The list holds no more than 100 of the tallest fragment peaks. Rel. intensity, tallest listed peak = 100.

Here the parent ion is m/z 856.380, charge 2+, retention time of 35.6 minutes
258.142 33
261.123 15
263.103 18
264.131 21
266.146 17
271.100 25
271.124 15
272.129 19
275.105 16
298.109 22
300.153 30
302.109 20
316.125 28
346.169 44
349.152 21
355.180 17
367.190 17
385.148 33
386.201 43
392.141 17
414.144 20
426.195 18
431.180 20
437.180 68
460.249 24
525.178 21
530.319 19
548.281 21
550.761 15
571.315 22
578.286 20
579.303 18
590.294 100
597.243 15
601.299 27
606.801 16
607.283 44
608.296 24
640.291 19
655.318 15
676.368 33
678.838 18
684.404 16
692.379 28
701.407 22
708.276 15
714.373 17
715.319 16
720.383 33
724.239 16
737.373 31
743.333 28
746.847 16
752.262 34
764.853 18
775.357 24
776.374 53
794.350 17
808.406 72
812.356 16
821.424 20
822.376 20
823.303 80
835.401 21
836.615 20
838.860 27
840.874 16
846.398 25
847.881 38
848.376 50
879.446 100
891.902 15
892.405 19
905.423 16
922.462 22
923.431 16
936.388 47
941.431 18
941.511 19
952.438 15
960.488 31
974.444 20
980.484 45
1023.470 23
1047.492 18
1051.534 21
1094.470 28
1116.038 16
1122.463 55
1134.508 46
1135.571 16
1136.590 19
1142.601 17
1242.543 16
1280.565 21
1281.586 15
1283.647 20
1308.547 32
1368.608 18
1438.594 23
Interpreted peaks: 590.294 is y4, 823.303 is b7, 1122.463 is b9, 776.374 is y5, 936.388 is b8, 386.201 is y3-H2O, 752.262 is b6, 385.148 is a3, 258.142 is y2-NH3, 1308.547 is b10, 960.488 is y7, 1094.470 is a9, 606.801 is y9^2+, 1281.586 is y10-H2O
What it could be:
- [-17.0265]-QDWSDHAIWWEQK, probability 99%
Modifications: cyclisation to pyroglutamate on the N-terminus
Formula: C80H102N20O23
Theoretical neutral mass: 1710.7427 Da
Cleavages seen: 6 of 12
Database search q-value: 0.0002
Protein match: Fermitin family homolog 3 (Fermt3, Q8K1B8)
Protein positions: 57-69
Species: Mus musculus
Order taken from the database: Q1-S4, D5-H6, E11-K13

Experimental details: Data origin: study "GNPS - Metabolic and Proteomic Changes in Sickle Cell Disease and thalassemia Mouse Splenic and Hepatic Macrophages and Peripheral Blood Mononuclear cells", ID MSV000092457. Sample from Mus musculus. Experimental condition: material: spleen macrophages; health: beta-thalassemia; genotype: Hbbth3/+ (heterozygous beta1/beta2 globin deletion). The protease used was trypsin. Measurements were performed with timsTOF Pro 2 as the instrument.